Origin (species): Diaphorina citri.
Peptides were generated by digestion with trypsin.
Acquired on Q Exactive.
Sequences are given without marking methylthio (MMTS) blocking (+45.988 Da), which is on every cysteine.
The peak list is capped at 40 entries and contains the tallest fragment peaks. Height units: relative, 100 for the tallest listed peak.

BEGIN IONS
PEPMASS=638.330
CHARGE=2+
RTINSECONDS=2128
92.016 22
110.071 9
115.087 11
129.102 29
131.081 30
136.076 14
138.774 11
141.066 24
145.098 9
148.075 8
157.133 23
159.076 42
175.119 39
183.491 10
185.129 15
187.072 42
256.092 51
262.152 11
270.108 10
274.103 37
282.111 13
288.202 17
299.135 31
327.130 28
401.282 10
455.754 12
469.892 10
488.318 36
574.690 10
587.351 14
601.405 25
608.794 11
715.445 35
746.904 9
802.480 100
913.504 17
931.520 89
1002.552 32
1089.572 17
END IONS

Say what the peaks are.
{"y(1)+ +R": 175.119, "y(2)+ +I": 288.202, "y(3)+ +L": 401.282, "y(4)+ +S": 488.318, "y(5)+ +L": 601.405, "y(6)+ +N": 715.445, "y(7)+ +S": 802.480, "y(8)+ +E": 931.520, "y(9)+ +A": 1002.552, "y(10)+ +S": 1089.572, "b(2)+ +AD": 187.072, "b(3)+ +S": 274.103, "y(8)-H2O+": 913.504, "b(3)-H2O+": 256.092, "b(4)-H2O+": 327.130, "a(2)+": 159.076}

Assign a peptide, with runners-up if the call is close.
ADSAESNLSLIR, high, 99%

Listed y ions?
y1, y2, y3, y4, y5, y6, y7, y8, y9 and y10.

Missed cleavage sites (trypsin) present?
No.